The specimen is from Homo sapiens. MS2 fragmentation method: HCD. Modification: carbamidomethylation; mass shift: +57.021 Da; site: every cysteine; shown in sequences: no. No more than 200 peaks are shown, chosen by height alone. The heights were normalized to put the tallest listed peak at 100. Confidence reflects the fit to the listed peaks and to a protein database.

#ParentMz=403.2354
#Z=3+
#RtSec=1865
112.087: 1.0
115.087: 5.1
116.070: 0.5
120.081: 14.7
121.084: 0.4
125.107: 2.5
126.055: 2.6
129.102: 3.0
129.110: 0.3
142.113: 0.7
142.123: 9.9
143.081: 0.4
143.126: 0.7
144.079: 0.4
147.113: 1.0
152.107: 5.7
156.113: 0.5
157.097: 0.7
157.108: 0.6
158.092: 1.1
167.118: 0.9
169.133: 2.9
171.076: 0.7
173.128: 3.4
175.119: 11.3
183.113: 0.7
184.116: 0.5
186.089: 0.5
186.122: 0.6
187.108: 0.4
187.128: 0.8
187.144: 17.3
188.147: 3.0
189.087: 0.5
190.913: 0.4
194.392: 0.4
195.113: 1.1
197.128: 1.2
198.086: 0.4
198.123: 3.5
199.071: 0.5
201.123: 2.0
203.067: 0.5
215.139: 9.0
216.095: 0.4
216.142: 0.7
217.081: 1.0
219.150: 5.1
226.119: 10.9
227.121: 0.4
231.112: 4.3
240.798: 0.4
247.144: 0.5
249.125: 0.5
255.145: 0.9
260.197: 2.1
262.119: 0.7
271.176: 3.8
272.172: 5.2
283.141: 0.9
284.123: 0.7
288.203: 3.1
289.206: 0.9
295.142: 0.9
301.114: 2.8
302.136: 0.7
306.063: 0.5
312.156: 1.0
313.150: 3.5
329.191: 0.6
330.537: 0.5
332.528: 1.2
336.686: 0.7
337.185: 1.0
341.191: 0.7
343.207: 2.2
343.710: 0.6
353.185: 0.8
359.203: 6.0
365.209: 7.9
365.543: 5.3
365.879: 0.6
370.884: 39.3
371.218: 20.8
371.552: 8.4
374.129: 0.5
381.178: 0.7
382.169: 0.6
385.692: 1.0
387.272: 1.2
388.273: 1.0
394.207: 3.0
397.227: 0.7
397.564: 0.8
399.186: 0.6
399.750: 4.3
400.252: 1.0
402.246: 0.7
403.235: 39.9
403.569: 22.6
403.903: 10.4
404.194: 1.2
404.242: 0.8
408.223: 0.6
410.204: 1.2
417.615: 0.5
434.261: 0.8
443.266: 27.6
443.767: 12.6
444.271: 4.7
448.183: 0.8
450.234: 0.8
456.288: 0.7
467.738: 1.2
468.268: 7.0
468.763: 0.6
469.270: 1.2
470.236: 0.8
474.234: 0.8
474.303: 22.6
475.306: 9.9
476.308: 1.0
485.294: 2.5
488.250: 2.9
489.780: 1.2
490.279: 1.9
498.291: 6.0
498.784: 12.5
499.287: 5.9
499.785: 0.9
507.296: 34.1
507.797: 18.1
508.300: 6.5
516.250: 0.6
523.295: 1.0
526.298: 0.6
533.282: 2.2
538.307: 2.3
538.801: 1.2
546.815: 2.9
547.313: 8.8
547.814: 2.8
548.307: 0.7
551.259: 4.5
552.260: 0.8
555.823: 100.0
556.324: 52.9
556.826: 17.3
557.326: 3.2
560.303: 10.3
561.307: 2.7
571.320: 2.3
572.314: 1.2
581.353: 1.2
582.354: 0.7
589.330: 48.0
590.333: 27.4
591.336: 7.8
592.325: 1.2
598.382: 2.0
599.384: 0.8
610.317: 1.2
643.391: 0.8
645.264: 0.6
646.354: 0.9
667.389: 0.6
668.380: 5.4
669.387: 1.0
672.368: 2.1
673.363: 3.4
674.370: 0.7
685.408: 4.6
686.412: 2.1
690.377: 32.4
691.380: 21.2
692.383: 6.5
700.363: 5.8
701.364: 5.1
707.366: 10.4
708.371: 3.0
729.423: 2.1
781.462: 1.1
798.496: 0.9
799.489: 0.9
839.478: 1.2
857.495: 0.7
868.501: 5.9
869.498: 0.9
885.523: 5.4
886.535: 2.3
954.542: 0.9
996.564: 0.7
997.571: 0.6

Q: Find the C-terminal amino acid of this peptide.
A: Arginine, symbol R.

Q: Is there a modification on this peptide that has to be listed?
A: None.

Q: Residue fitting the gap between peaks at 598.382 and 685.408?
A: The residue mass of serine (S) is 87.032, which matches the gap of 87.026.

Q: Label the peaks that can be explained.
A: 175.119 y1 +R, 272.172 y2 +P, 485.294 y4 +GR, 598.382 y5 +L, 685.408 y6 +S, 343.207 y6²⁺, 798.496 y7 +L, 399.750 y7²⁺, 885.523 y8 +S, 443.266 y8²⁺, 507.296 y9²⁺ +Q, 555.823 y10²⁺ +P, 370.884 y10³⁺, 195.113 b2 +PP, 410.204 b4 +QS, 610.317 b6 +LS, 468.763 b9²⁺ +LGR, 157.108 y1-H2O, 158.092 y1-NH3, 255.145 y2-NH3, 468.268 y4-NH3, 581.353 y5-NH3, 668.380 y6-NH3, 781.462 y7-NH3, 868.501 y8-NH3, 434.261 y8-H2O²⁺, 996.564 y9-NH3, 498.291 y9-H2O²⁺, 498.784 y9-NH3²⁺, 546.815 y10-H2O²⁺, 547.313 y10-NH3²⁺, 167.118 a2, 397.564 prec-NH3³⁺, 403.235 prec³⁺, 173.128 int(SL-CO), 183.113 int(SL-H2O), 198.123 int(PQ-CO), 201.123 int(SL), 226.119 int(PQ), 295.142 int(PQS-H2O), 313.150 int(PQS), 112.087 imm. R-NH3, 227.121 int(PQ)+i, 343.710 y6²⁺+i, 371.218 y10³⁺+i, 371.552 y10³⁺+2i, 400.252 y7²⁺+i, 403.569 prec³⁺+i, 403.903 prec³⁺+2i, 404.242 prec³⁺+3i, 443.767 y8²⁺+i, 444.271 y8²⁺+2i, 469.270 y4-NH3+i, 499.287 y9-NH3²⁺+i, 499.785 y9-NH3²⁺+2i, 507.797 y9²⁺+i, 508.300 y9²⁺+2i, 547.814 y10-NH3²⁺+i, 556.324 y10²⁺+i, 556.826 y10²⁺+2i, 557.326 y10²⁺+3i, 582.354 y5-NH3+i, 599.384 y5+i, 669.387 y6-NH3+i, 686.412 y6+i, 869.498 y8-NH3+i, 886.535 y8+i, 997.571 y9-NH3+i

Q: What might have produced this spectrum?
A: PPQSLSLGRPR - 99%